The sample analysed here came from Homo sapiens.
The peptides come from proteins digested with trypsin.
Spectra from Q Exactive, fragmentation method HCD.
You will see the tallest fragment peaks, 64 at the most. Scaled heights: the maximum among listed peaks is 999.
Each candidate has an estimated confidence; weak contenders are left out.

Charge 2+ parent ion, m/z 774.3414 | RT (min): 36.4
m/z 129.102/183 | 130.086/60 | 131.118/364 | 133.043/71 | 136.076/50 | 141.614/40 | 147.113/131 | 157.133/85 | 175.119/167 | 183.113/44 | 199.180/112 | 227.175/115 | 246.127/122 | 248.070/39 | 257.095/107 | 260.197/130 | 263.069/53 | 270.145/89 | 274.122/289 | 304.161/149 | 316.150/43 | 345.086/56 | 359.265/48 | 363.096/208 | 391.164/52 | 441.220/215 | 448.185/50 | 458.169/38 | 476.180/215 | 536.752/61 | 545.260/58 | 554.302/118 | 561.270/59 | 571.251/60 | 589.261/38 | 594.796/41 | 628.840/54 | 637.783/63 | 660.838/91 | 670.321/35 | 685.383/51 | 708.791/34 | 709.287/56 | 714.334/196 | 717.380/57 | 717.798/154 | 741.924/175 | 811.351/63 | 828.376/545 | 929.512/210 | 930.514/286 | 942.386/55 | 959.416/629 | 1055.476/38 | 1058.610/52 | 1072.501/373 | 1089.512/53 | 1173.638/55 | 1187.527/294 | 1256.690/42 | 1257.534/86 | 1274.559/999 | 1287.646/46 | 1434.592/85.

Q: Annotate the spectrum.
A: 175.119 = y1, 304.161 = y2, 441.220 = y3, 554.302 = y4, 714.334 = y5, 828.376 = y6, 959.416 = y7, 1072.501 = y8, 536.752 = y8^2+, 1187.527 = y9, 1274.559 = y10, 637.783 = y10^2+, 1434.592 = y11, 717.798 = y11^2+, 274.122 = b2, 476.180 = b4, 589.261 = b5, 811.351 = y6-17, 942.386 = y7-17, 1055.476 = y8-17, 1257.534 = y10-17, 708.791 = y11-18^2+, 709.287 = y11-17^2+, 458.169 = b4-18, 571.251 = b5-18, 246.127 = a2, 448.185 = a4, 561.270 = a5, 248.070 = int. C[Carbamidomethyl]S, 316.150 = int. SDL, 345.086 = int. C[Carbamidomethyl]SD-18, 363.096 = int. C[Carbamidomethyl]SD, 133.043 = imm(C(cam))

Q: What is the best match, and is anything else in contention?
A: LC[Carbamidomethyl]SDLMNC[Carbamidomethyl]LHER [99%]

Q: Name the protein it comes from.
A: Protein kinase C and casein kinase substrate in neurons protein 2 (PACSIN2, Q9UNF0), residues 37 to 48.